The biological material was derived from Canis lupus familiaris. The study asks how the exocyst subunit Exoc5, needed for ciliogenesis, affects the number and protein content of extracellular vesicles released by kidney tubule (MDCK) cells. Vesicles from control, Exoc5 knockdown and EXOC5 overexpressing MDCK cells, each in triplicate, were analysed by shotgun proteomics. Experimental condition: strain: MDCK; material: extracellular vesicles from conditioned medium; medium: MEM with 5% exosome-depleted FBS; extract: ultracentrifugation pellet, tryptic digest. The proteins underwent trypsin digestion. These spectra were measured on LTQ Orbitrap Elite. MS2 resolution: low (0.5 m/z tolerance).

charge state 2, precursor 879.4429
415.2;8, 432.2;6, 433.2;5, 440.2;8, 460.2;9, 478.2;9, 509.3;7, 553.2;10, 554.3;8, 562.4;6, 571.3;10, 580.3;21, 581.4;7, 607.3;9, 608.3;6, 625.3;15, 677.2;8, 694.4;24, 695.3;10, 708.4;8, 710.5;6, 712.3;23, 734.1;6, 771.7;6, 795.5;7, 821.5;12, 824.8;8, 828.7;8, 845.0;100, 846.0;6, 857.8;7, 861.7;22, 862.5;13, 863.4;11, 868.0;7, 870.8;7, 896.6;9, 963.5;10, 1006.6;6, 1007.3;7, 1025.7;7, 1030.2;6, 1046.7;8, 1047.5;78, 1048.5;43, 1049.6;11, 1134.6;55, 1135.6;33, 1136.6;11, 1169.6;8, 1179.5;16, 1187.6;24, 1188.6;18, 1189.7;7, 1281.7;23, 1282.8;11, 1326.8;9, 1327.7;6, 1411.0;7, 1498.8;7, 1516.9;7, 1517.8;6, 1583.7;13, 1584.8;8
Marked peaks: 415.2: y4-NH3; 432.2: y4; 440.2: b4-H2O; 553.2: b5-H2O; 562.4: y5-NH3; 571.3: b5; 694.4: y6; 695.3: y6 M+1; 795.5: y7; 896.6: y8; 963.5: b8; 1006.6: y9-H2O; 1047.5: b9-NH3; 1048.5: b9-NH3 M+1; 1169.6: y10-H2O; 1179.5: b10; 1187.6: y10; 1188.6: y10 M+1; 1498.8: y13-H2O; 1516.9: y13; 1517.8: y13 M+1; 1583.7: b14; 1584.8: b14 M+1
Top hit: [+57.0215]-AIDTIYQTTDFSGIR (confidence 0.70)
Precursor neutral mass: 1756.871 Da